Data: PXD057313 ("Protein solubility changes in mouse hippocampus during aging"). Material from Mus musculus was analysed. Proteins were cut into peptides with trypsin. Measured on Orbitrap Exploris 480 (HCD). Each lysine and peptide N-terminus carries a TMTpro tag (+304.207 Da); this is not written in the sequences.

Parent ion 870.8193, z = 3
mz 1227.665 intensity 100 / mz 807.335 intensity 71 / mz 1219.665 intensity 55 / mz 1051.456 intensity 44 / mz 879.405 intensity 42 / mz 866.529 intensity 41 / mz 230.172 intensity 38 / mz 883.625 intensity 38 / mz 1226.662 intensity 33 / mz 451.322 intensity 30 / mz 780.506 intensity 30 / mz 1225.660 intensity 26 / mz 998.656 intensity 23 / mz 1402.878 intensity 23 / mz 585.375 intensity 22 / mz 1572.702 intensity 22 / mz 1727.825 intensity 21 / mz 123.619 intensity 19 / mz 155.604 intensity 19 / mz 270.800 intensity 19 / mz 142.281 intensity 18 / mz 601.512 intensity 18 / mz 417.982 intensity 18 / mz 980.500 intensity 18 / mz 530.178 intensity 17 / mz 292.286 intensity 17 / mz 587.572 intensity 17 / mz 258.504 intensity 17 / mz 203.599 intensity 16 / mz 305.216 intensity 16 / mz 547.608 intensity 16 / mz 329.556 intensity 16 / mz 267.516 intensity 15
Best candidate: SEEGGDGDEKDKK
Certainty: probable, 90%
Alternative assignments: none
Theoretical neutral mass: 2609.4291 Da; Precursor mass error: +2.7 ppm; Cleavages seen: 5 of 12; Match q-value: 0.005; Neutral mass: 2609.436 Da
Assigned peaks:
305.216	whole tag
451.322	y1
780.506	y5^2
866.529	y7^2
879.405	b6
883.625	y2
998.656	y3
1051.456	b8
1727.825	b11